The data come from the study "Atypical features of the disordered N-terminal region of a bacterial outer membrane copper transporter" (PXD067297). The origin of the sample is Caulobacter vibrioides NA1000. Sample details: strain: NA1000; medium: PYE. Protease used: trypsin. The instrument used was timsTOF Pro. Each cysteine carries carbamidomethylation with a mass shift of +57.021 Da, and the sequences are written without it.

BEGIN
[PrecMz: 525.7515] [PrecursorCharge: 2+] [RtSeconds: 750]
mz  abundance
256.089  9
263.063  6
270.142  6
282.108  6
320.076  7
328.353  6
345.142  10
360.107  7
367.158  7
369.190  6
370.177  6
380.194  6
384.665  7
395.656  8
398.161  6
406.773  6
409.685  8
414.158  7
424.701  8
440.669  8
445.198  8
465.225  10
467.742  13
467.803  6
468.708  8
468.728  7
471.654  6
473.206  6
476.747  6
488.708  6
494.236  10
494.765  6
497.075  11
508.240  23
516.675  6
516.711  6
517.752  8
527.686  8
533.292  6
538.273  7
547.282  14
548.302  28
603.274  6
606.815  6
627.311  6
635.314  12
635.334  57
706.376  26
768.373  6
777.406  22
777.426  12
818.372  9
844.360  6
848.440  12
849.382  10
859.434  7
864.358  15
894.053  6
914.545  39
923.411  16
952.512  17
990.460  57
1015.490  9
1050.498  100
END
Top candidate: DSAAASATTAGK
Probability: 85%
Modifications: none | Molecular formula: C41H71N13O19 | Monoisotopic mass: 1049.4989 Da | Protein's organism: Caulobacter vibrioides | Neutral mass: 1049.488 Da | Peptide ends: one end was not made by the enzyme | Residues the ladder does not order: D1-S2, A7-K12
Marked peaks:
parent 1050.498
y7 635.334
y6 548.302
y8 706.376
y9 777.406
y10 848.440
b4 345.142
b3-H2O 256.089
b5-H2O 398.161